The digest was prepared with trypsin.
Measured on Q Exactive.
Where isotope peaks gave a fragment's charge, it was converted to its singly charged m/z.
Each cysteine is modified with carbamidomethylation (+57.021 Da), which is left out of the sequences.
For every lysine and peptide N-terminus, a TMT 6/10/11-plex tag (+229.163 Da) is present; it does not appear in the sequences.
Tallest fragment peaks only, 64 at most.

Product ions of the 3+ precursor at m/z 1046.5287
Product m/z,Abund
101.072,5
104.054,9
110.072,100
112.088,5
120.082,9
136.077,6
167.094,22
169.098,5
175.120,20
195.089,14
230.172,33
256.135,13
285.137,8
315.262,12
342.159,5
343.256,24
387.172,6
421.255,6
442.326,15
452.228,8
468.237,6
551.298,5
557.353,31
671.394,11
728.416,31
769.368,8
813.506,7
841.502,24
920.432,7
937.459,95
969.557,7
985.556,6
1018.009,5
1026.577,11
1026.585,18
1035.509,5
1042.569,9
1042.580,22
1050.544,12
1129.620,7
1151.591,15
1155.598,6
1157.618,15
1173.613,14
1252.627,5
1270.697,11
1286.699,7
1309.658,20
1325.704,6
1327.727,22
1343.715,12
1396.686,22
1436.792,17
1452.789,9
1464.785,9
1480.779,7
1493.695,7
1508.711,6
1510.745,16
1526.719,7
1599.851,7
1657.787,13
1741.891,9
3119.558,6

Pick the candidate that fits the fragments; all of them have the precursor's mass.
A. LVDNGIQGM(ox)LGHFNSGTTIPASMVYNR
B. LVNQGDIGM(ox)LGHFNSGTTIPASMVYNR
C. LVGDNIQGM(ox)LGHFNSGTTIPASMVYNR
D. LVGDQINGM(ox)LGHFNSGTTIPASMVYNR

A, which is LVDNGIQGM(ox)LGHFNSGTTIPASMVYNR. The b and y ions that match come to 25 for A, 21 for B, 23 for C and 21 for D.

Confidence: 99%
Explained peaks:
101.072	imm. Q
104.054	imm. M
110.072	imm. H
112.088	imm. R-NH3
120.082	imm. F
136.077	imm. Y
167.094	int(GH-CO)
169.098	int(PA)
175.120	y1+
195.089	int(GH)
230.172	whole tag
285.137	int(HF)
315.262	a1+
342.159	int(GHF)
343.256	b1+
387.172	int(PASM)
442.326	b2+
452.228	y3+
551.298	y4+
557.353	b3+
671.394	b4+
728.416	b5+
769.368	y6+
813.506	a6+
841.502	b6+
920.432	y8-NH3+
937.459	y8+
969.557	b7+
1026.577	b8+
1035.509	b18-H2O++
1050.544	y9+
1151.591	y10+
1155.598	b9-H2O+
1173.613	b9+
1252.627	y11+
1286.699	b10+
1309.658	y12+
1325.704	b11-H2O+
1343.715	b11+
1396.686	y13+
1452.789	a12+
1480.779	b12+
1493.695	y14-NH3+
1510.745	y14+
1657.787	y15+
1741.891	b14+